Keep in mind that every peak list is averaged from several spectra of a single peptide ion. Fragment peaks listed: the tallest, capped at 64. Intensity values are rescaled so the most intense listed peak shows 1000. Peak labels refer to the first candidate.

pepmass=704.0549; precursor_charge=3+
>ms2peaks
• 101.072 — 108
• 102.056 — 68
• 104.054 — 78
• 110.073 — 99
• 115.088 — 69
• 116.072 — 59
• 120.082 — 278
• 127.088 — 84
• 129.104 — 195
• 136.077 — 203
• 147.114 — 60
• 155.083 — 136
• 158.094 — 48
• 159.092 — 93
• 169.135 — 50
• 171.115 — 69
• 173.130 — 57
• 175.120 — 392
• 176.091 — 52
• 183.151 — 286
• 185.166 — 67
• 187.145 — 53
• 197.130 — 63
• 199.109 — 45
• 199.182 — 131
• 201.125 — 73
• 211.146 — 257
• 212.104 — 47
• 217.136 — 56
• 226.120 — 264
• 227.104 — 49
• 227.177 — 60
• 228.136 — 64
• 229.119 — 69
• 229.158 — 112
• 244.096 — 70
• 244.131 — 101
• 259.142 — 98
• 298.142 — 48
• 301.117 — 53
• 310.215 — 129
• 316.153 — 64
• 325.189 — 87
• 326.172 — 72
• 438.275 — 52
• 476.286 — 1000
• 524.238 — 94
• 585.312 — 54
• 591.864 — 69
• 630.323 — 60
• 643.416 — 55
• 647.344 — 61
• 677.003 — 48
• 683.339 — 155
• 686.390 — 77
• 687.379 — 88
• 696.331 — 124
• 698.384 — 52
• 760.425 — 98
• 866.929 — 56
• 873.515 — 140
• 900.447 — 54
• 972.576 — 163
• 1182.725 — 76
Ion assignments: 175.12 is y1 | 643.42 is y5 | 301.12 is b3 | 158.09 is y1-NH3 | 585.31 is y11-NH3²⁺ | 698.38 is p-NH3³⁺ | 101.07 is immonium Q | 102.06 is immonium E
Interpretation: N(deam)GQITLQPAATSNGLLLLER (prob. 55%)

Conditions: The origin of the sample is Escherichia coli. The experiment used HCD for fragmentation.